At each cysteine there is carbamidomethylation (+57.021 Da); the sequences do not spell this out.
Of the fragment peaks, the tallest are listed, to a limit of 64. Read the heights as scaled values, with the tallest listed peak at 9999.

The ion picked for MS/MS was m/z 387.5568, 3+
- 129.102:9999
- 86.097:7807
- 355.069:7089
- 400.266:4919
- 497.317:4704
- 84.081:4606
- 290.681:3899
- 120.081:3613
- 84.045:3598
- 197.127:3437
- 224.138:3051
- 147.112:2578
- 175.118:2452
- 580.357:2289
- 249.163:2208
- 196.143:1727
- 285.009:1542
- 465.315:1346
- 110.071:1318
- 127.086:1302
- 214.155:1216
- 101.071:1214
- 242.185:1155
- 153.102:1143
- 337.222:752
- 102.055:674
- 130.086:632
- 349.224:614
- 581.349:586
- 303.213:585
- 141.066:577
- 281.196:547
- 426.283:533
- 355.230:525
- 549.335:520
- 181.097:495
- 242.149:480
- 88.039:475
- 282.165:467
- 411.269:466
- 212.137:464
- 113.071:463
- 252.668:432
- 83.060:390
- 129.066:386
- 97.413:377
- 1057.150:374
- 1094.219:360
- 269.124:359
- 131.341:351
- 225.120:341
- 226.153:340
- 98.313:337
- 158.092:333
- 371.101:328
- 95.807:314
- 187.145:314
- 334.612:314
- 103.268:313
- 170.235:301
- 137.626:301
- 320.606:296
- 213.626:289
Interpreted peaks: 175.12 (y1), 303.21 (y2), 400.27 (y3), 497.32 (y4), 249.16 (y4++), 242.15 (b2), 355.23 (b3), 158.09 (y1-NH3), 580.36 (y5-H3PO4), 290.68 (y5-H3PO4++), 411.27 (y7-H3PO4++), 224.14 (b2-H2O), 225.12 (b2-NH3), 337.22 (b3-H2O), 465.32 (b4-H2O), 101.07 (a1), 214.16 (a2), 226.15 (int(PK)), 242.19 (int(IK)), 84.05 (immonium Q-NH3), 84.08 (immonium K-NH3), 86.10 (immonium L/I)
Ranked matches: {"QLIKT[Phospho]PPKR": "very high, 99%"}
Modifications: phosphorylation on T5 | Calculated monoisotopic mass: 1159.6478 Da | Residues whose order the peaks leave open: Q1-L2, K4-T5

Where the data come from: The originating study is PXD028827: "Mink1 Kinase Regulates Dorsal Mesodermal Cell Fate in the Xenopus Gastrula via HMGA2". The sample originates from Xenopus tropicalis. The sample: material: whole embryo lysate, soluble fraction; genotype: mink1 crispant; treatment: Cas9 with mink1 sgRNA injection; time: stage 12. Instrument = LTQ Orbitrap Elite.